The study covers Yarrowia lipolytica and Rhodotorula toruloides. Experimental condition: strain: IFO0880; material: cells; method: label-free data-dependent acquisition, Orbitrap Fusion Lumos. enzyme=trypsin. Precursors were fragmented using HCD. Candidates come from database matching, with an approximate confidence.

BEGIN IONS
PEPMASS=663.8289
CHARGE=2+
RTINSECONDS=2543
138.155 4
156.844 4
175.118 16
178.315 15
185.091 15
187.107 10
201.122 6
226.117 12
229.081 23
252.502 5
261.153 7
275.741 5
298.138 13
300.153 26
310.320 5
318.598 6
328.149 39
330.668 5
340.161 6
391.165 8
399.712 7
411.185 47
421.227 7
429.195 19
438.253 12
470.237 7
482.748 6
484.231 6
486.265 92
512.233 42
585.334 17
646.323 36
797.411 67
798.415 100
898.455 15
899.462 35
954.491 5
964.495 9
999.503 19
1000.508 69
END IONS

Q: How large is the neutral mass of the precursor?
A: (m/z − 1.00728) × 2 = 1325.643 Da.

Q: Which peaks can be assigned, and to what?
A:
261.153 y2 +NK
486.265 y4 +PQ
585.334 y5 +V
797.411 y7 +PD
898.455 y8 +T
999.503 y9 +T
229.081 b2 +[+42.0106]-AD
328.149 b3 +V
429.195 b4 +T
411.185 b4-H2O
512.233 b5-H2O
300.153 a3
201.122 int(VT)
226.117 int(PQ)
340.161 int(PQN)

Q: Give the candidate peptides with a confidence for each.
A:
1. [+42.0106]-ADVTTPDVPQNK (prob. 99%)

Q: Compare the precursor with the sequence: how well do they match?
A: The calculated value is m/z 663.8304, and the resulting error is -2.3 ppm.

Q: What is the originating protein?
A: Lysine--tRNA ligase (FGENESH: predicted gene_2.35, A0A0K3C937, Rhodotorula toruloides), residues 42 to 53; it is shared, with other genes numbering 2.